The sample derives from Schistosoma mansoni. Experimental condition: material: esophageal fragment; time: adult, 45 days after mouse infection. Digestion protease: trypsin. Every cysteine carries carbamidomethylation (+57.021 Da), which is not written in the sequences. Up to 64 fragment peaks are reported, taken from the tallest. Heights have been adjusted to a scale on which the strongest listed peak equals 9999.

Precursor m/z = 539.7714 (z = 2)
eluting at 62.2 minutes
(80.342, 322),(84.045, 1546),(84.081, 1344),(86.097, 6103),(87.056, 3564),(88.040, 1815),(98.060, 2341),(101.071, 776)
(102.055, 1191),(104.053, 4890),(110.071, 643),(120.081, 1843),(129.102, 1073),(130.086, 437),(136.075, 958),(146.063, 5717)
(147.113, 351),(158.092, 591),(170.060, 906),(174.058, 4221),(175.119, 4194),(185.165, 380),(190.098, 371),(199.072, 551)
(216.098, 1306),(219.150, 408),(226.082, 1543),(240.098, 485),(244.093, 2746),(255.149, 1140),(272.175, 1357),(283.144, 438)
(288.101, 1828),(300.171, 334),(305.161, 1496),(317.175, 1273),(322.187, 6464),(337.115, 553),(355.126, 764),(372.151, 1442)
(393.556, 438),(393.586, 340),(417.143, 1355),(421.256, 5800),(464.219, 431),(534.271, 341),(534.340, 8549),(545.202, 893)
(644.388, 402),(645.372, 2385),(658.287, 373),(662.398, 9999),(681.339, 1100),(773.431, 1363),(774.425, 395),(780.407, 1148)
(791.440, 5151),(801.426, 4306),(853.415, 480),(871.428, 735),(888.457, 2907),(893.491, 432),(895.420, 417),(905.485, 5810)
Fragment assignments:
662.40 → y5
534.34 → y4
322.19 → y2
86.10 → immonium L/I
905.49 → y7
421.26 → y3
146.06 → a1
791.44 → y6
104.05 → immonium M
174.06 → b1
175.12 → y1
87.06 → immonium N
888.46 → y7-NH3
244.09 → int(NE)
645.37 → y5-NH3
120.08 → immonium F
288.10 → b2
84.05 → immonium E-H2O
226.08 → int(NE-H2O)
305.16 → y2-NH3
372.15 → int(NEQ)
773.43 → y6-H2O
417.14 → b3
216.10 → int(NE-CO)
102.06 → immonium E
545.20 → b4
101.07 → immonium Q
158.09 → y1-NH3
658.29 → b5
Peptide call: (+42.01)-MNEQLVFR (0.99)
Modifications: acetylation on the N-terminus | Elemental formula: C47H75N13O14S | Theoretical neutral mass: 1077.5277 Da | Cleavages seen: 7 of 7 | Protein match: Small ribosomal subunit protein RACK1 (Q8T6T3) | Residues: 1-8 | Species: Schistosoma mansoni | Observed mass: 1077.528 Da